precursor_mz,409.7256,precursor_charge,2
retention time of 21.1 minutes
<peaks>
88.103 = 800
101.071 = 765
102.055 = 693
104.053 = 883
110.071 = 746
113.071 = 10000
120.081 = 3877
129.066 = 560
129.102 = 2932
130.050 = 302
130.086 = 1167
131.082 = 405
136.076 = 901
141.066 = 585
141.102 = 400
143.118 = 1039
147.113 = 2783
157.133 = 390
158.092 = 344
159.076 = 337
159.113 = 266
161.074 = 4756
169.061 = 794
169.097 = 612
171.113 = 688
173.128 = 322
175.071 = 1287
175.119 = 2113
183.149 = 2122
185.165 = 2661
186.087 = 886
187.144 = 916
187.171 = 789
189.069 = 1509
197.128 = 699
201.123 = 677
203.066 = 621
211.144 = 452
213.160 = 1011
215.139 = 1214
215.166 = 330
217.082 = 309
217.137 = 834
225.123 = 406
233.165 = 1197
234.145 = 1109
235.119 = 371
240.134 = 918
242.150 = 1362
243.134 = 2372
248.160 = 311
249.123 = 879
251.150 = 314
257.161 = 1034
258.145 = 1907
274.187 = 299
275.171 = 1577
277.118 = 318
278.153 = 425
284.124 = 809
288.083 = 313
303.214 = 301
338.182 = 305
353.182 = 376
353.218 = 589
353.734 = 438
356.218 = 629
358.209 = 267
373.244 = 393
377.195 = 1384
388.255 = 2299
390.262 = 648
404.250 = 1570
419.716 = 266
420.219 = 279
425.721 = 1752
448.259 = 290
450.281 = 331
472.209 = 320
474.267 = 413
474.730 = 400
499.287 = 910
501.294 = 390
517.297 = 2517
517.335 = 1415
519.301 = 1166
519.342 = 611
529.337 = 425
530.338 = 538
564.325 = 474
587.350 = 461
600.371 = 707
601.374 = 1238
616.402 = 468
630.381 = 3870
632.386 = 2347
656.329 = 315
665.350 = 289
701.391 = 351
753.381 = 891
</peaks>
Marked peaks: y1+ = 147.113, y2+ = 275.171, y3+ = 388.255, y4+ = 517.297, y5+ = 630.381, b2+ = 189.069, y1-H2O+ = 129.102, y1-NH3+ = 130.086, y2-H2O+ = 257.161, y2-NH3+ = 258.145, y4-H2O+ = 499.287, a2+ = 161.074, int(IEL) = 356.218, imm(Q) = 101.071, imm(E) = 102.055, imm(M) = 104.053
First choice: GMIELQK - secure
PTMs: none | Formula: C35H63N9O11S | Calculated mass: 817.4368 Da | Mass error: -0.2 ppm | Share of listed intensity explained: 29% | Protein match: Methylglyoxal reductase DkgA (dkgA, Q8XBT6) | Residues: 122-128 | Protein's organism: Escherichia coli | Measured neutral mass: 817.437 Da | Residues the ladder does not order: G1-M2

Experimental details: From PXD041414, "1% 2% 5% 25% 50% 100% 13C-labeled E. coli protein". Material from Escherichia coli was analysed. The sample: material: cells; medium: M9 minimal medium with glucose; extract: TCA-acetone protein extract, FASP tryptic digest; treatment: 13C-glucose labelling; dose: 5% 13C atom abundance. The protease used was trypsin. Tandem mass spectra were obtained on Orbitrap Fusion by means of HCD fragmentation.